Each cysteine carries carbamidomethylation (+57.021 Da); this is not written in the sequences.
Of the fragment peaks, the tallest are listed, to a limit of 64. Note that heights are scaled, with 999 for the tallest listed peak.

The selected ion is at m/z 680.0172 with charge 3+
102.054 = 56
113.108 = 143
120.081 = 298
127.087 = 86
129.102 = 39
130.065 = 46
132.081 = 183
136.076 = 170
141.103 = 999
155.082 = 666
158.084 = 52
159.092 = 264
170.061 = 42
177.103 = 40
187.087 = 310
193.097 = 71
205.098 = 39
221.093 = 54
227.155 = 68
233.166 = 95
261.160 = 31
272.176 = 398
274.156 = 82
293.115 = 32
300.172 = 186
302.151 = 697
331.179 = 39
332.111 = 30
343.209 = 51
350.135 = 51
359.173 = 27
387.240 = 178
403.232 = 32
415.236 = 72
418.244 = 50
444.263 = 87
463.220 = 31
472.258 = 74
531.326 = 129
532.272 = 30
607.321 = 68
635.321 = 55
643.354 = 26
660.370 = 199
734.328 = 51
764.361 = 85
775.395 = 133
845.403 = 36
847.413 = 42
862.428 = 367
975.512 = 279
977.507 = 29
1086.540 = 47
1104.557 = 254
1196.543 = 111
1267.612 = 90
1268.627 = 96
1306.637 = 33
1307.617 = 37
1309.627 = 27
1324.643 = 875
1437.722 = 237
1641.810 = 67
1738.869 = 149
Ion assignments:
* 1324.643 = y_11
* 302.151 = internal PGF
* 155.082 = internal PG
* 272.176 = a_2
* 862.428 = y_7
* 120.081 = imm. F
* 975.512 = y_8
* 159.092 = imm. W
* 1104.557 = y_9
* 1437.722 = y_12
* 660.370 = y_5
* 300.172 = b_2
* 136.076 = imm. Y
* 1738.869 = y_15
* 775.395 = y_6
* 531.326 = y_4
* 233.166 = internal FI-CO
* 1267.612 = y_10
* 127.087 = internal PG-CO
* 472.258 = internal PGFIG
* 415.236 = internal PGFI
* 193.097 = internal GY-CO
* 1641.810 = y_14
* 102.054 = imm. E
* 635.321 = internal PGFIGY
* 221.093 = internal GY
* 350.135 = internal GYE
* 418.244 = y_3
* 1086.540 = y_9-H2O
* 177.103 = internal GF-CO
* 129.102 = y_1-H2O
* 205.098 = internal GF
* 1307.617 = y_11-NH3
* 845.403 = y_7-NH3
* 1306.637 = y_11-H2O
* 293.115 = internal YE
* 463.220 = internal IGYE
* 261.160 = internal FI
* 332.111 = internal SDE
Possible sequences:
  LWPGFIGYELSDEIRDK | high
Modified residues: none
Error: +4.4 ppm
Intensity explained: 69%
Cleavages seen: 12 of 16
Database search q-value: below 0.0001
Neutral mass: 2037.030 Da
Order not shown by the fragments: L1-W2, G4-F5, R15-K17

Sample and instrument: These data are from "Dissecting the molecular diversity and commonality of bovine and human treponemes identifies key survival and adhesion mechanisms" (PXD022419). Sample conditions: material: cell pellet. Cleavage enzyme: trypsin. The mass spectrometer was Q Exactive.